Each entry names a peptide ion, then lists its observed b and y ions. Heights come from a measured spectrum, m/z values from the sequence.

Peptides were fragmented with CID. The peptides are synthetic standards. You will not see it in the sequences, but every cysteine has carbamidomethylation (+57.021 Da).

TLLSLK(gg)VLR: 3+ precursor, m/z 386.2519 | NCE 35
175.119 5 y1
215.139 14 b2
288.203 5 y2
315.208 8 y4(2+)
328.223 2 b3
371.750 6 y5(2+)
415.255 14 b4
471.808 100 y7(2+)
528.339 3 b5
629.409 2 y4

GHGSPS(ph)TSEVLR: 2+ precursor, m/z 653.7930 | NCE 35
195.088 33 b2
252.109 14 b3
288.203 6 y2
339.141 50 b4
352.701 2 y6(2+)
387.271 17 y3
396.140 3 b8(2+)
436.194 5 b5
484.726 2 y8(2+)
516.314 7 y4
528.242 3 y9(2+)
556.753 100 y10(2+)
566.737 4 b11(2+)
603.192 15 b6
625.282 5 y11(2+)
704.240 13 b7
791.272 1 b8
871.392 30 y7
920.315 3 b9
968.445 53 y8
1019.383 5 b10
1055.477 11 y9
1112.498 52 y10
1132.467 9 b11

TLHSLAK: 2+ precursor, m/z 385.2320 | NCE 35
147.113 7 y1
215.139 18 b2
218.150 2 y2
278.166 77 y5(2+)
312.179 1 b6(2+)
331.234 3 y3
334.708 17 y6(2+)
352.198 16 b3
418.266 21 y4
439.230 1 b4
552.314 2 b5
555.325 100 y5
623.351 11 b6
668.409 2 y6

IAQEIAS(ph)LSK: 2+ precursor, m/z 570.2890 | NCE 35
185.128 15 b2
234.145 13 y2
313.187 29 b3
347.229 11 y3
349.678 5 y6(2+)
414.199 8 y7(2+)
442.230 48 b4
478.228 100 y8(2+)
514.227 94 y4
555.314 52 b5
585.264 35 y5
626.351 24 b6
698.348 38 y6
793.349 1 b7
827.391 35 y7
906.433 2 b8
955.450 12 y8
993.465 4 b9
1026.487 14 y9

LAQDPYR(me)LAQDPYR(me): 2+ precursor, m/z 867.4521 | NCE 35
449.251 88 y3
653.849 98 y10(2+)
692.336 1 y5
711.362 2 y11(2+)
763.373 2 y6
858.447 26 b7
876.457 2 y7
1046.574 3 y8
1170.627 2 b10
1285.654 100 b11
1545.770 2 b13

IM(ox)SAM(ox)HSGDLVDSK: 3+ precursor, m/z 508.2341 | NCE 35
234.145 29 y2
261.127 8 b2
338.679 3 y6(2+)
348.159 1 b3
349.172 2 y3
352.149 6 b6(2+)
395.665 7 b7(2+)
410.706 1 y8(2+)
448.240 2 y4
479.235 4 y9(2+)
481.689 7 b9(2+)
538.231 6 b10(2+)
552.753 3 y10(2+)
561.324 5 y5
566.231 1 b5
588.272 8 y11(2+)
631.788 100 y12(2+)
645.279 46 b12(2+)
676.351 1 y6
688.795 2 b13(2+)
703.290 1 b6
705.305 30 y13(2+)
733.373 8 y7
820.405 6 y8
957.464 1 y9
962.371 1 b9